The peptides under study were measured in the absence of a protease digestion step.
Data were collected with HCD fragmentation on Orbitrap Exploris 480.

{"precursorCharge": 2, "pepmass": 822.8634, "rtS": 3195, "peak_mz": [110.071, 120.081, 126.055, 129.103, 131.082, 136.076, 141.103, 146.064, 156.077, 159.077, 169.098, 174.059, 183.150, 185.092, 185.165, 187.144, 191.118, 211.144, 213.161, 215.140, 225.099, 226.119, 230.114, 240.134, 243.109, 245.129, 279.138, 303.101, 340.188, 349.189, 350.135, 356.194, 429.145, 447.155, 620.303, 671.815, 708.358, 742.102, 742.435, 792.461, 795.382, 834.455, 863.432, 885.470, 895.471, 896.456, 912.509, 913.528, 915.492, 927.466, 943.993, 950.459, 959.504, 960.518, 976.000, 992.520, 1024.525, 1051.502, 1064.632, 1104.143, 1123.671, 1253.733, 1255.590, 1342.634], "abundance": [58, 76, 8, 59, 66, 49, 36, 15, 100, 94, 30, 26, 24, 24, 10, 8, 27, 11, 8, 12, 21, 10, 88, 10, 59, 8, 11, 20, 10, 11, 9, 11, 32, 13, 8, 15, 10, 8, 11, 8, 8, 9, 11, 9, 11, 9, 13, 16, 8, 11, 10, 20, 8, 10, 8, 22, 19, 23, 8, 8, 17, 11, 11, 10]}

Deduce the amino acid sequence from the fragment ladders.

The precursor ion at m/z 822.8634 carries charge 2+, so its neutral mass is 1643.712 Da.

y ions: C-terminus first, starting mass water plus a proton (19.018):
y1 156.077: +137.059 = H
y2 243.109: +87.032 = S
y3 356.194: +113.085 = L/I
y5 620.303: +264.109 = a gap that may be T + Y (this step gives no order)
y7 863.432: +243.129 = a gap that may be D + K, or R + S (this step gives no order)
y8 950.459: +87.027 = S
y9 1051.502: +101.043 = T
y11 1255.590: +204.088 = a gap that may be F + G (this step gives no order)
y12 1342.634: +87.044 = S
Subtract the last y ion from the whole peptide (MH+): 302.09 = an unread stretch

The b-ion series, read from the N-terminus, with a start of 1.007 (one proton):
b1 174.059: +173.052 = M with the terminal +42.01
b2 303.101: +129.042 = E
b4 447.155: +144.054 = a gap that may be G + S (this step gives no order)

Across the two ladders, b 447.155 to the complement of y 1255.590: 57.02 = G
Across the two ladders, b 447.155 to the complement of y 1051.502: 147.07 = F

Result: [+42.0106]-MESGFTS{243.129}{264.109}LSH, incomplete where a mass is shown. I and L are not distinguished.

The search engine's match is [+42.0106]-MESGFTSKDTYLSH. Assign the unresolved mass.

KD weighs 243.122, for the gap of 243.129.
TY weighs 264.111, for the gap of 264.109.
The whole peptide comes to 1643.714 Da, against 1643.712 measured.

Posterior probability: 0.99
Fragment assignments:
mz,ion
110.071,imm H
120.081,imm F
136.076,imm Y
146.064,a1
156.077,y1
174.059,b1
225.099,y2-H2O
243.109,y2
303.101,b2
356.194,y3
429.145,b4-H2O
447.155,b4
620.303,y5
671.815,y12(2+)
863.432,y7
950.459,y8
1051.502,y9
1255.590,y11
1342.634,y12